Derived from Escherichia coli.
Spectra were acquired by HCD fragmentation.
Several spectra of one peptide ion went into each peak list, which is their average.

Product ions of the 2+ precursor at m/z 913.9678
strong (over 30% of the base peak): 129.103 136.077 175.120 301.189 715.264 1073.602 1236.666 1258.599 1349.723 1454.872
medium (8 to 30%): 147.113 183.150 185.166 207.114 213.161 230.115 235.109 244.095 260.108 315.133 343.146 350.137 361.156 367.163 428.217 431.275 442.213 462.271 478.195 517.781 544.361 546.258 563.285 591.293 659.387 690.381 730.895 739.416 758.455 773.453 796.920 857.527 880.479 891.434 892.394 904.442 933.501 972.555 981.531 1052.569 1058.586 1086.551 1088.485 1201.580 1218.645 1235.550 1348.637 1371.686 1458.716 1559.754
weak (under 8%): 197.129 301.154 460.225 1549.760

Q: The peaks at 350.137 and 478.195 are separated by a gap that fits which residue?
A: It works out to 128.058, which fits glutamine (Q) (residue mass 128.059).

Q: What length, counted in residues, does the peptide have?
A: Residue count: 15.

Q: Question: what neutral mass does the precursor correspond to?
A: Evaluating 2 × (m/z − 1.00728) gives 1825.921 Da.

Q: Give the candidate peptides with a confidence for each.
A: YADQLYTDVVDLQKR [0.99]

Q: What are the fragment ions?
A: imm(Y) = 136.077, y1 = 175.120, a2 = 207.114, b2 = 235.109, int(DQ) = 244.095, int(ADQ) = 315.133, b3 = 350.137, int(ADQL) = 428.217, y3 = 431.275, b4 = 478.195, y4 = 544.361, y5 = 659.387, y12-NH3^2 = 730.895, y12^2 = 739.416, y6 = 758.455, y13^2 = 796.920, y7 = 857.527, y8 = 972.555, y9 = 1073.602, y10-H2O = 1218.645, y10 = 1236.666

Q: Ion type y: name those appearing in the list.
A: y1, y3, y4, y5, y6, y7, y8, y9, y10, y12 and y13.

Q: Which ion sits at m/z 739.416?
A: The identity of the m/z 739.416 peak is y12^2: the last 12 residues (QLYTDVVDLQKR), charge 2+.